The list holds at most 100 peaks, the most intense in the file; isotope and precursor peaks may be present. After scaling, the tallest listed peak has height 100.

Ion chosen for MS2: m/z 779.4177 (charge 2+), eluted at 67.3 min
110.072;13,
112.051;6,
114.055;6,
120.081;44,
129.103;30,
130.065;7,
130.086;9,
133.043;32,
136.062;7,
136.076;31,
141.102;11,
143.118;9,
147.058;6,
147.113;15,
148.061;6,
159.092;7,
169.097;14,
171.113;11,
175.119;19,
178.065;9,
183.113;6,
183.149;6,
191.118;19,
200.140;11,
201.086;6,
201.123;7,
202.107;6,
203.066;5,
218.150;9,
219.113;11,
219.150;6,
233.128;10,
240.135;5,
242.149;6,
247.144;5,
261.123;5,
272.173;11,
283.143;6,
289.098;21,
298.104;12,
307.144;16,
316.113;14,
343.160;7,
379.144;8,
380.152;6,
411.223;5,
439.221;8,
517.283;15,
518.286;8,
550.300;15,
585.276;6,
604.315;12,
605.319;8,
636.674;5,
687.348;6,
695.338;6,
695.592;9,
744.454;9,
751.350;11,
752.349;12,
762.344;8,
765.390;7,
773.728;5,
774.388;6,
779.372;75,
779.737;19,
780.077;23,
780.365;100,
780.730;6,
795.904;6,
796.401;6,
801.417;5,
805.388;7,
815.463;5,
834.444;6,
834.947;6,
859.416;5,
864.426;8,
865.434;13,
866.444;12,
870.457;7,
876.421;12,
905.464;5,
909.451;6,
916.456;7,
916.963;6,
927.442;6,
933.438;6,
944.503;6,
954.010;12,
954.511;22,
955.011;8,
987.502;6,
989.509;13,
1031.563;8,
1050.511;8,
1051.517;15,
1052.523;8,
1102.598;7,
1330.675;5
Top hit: QVDILLAFSTEHGK
Probability correct: 99%
Also possible: none close
Monoisotopic mass: 1556.8199 Da
Precursor error: +0.6 ppm
Intensity explained: 16%
Bonds covered: 7 of 13
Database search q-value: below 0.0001
Source protein: Small ribosomal subunit protein bS18c (rps18, D1J7B6)
Observed mass: 1556.821 Da
Residues the ladder does not order: Q1-V2, F8-G13
Annotated peaks:
m/z 110.072: imm. H
m/z 120.081: imm. F
m/z 129.103: y1-H2O
m/z 130.086: y1-NH3
m/z 147.113: y1
m/z 200.140: a2
m/z 343.160: b3
m/z 439.221: b4-NH3
m/z 805.388: y7
m/z 876.421: y8
m/z 989.509: y9
m/z 1102.598: y10
m/z 1330.675: y12
Probably mixed in: AFC[Carbamidomethyl]QWIM[Oxidation]SPIC[Carbamidomethyl]K [z=2] - b2 219.113, y2 307.144, b3 379.144, y4 517.283, y5 604.315, y6 751.350, y7 864.426, y8 1050.511

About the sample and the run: Species: Ectocarpus siliculosus. Experimental condition: strain: Ec32; material: histones from isolated nuclei; extract: acid-extracted histones, SDS-PAGE gel band, protease digest. Digestion of the proteins employed trypsin. Instrument: Q Exactive HF-X, HCD.